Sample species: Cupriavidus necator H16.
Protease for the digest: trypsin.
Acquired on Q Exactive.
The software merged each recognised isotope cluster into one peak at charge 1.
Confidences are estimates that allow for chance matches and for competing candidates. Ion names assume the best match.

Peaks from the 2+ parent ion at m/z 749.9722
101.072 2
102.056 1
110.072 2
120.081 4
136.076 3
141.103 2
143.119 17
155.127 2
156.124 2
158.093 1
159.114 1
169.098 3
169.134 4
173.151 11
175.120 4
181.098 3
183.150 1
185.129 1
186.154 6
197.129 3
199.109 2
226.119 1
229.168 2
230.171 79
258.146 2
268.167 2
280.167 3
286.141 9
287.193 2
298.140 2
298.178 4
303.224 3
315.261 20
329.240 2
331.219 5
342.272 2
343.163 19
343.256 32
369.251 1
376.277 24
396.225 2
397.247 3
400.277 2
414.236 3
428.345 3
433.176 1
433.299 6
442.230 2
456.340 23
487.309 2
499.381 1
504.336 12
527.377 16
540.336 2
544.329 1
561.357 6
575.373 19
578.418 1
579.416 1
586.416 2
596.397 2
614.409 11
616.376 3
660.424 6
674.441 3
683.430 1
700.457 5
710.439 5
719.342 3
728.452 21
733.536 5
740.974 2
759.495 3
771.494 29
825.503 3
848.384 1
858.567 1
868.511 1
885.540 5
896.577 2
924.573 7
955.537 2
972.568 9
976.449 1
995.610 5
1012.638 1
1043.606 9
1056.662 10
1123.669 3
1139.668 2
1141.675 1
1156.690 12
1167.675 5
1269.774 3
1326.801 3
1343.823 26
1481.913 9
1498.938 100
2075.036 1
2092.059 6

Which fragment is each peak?
- y1 +K(+229.16), 376.277
- y2 +Q, 504.336
- y3 +A, 575.373
- y4 +V, 674.441
- y5 +P, 771.494
- y6 +N, 885.540
- y7 +S, 972.568
- y8 +A, 1043.606
- y9 +L, 1156.690
- b1 +(+229.16)-I, 343.256
- b2 +L, 456.340
- b3 +A, 527.377
- b4 +S, 614.409
- b5 +N, 728.452
- b6 +P, 825.503
- b7 +V, 924.573
- b8 +A, 995.610
- b9 +Q, 1123.669
- y2-NH3, 487.309
- y6-NH3, 868.511
- y7-NH3, 955.537
- y9-NH3, 1139.668
- b4-H2O, 596.397
- b5-H2O, 710.439
- a1, 315.261
- a2, 428.345
- a3, 499.381
- a4, 586.416
- a5, 700.457
- a7, 896.577
- precursor-H2O(2+), 740.974
- precursor, 1498.938
- internal-PVA, 268.167
- internal-PVAQ, 396.225
- imm(Q), 101.072
- tag ion, 230.171

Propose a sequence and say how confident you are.
(+229.16)-ILASNPVAQK(+229.16) (prob. 99%)

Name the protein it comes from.
Amino acid aldolase or racemase (H16_B1211, Q0K1X3), residues 293 to 302.

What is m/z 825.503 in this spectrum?
m/z 825.503 is b6: the first 6 residues (ILASNP), charge 1+.